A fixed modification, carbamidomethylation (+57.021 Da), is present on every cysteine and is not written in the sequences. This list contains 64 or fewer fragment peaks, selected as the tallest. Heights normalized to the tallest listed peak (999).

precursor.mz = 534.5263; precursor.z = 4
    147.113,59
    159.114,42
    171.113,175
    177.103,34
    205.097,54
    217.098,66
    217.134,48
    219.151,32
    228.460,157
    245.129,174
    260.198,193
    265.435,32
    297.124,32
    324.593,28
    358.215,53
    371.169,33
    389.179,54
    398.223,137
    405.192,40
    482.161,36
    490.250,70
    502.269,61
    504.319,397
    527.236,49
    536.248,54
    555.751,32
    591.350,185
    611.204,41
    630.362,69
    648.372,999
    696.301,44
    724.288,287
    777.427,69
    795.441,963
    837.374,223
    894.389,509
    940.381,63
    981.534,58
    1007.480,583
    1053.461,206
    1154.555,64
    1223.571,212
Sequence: AVIGDHGDEIFSVFGSPFLK
ID confidence: 99%
Next best: none in contention
Mods: none
Chemical formula: C100H147N23O29
Error: +1.2 ppm
Bond coverage: 10 of 19
Precursor neutral mass: 2134.076 Da
Labelled peaks:
147.113 y1
260.198 y2
504.319 y4
591.350 y5
648.372 y6
795.441 y7
398.223 y7(2+)
981.534 y9
171.113 b2
894.389 b9
1007.480 b10
1154.555 b11
630.362 y6-H2O
777.427 y7-H2O
1223.571 b12-H2O
177.103 internal FG-CO
205.097 internal FG
217.134 internal PF-CO
245.129 internal PF
358.215 internal PFL
389.179 internal FGSP

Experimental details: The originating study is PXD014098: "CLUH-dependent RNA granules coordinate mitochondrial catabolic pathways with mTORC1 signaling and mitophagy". The analysed material came from Mus musculus. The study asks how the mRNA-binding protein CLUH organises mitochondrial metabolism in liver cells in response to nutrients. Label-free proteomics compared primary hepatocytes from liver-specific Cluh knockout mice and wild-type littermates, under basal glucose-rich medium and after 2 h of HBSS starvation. Proteins extracted in 4% SDS, acetone precipitated, reduced/alkylated, LysC/trypsin digested, SDB-RPS StageTip desalted; Easy nLC 1000 with 50 cm C18 column, 240 min gradient, Q Exactive Plus DDA top10 HCD; MaxQuant LFQ. Experimental condition: material: primary hepatocytes; genotype: liver-specific Cluh knockout. Digest: trypsin. Spectra were acquired by HCD fragmentation.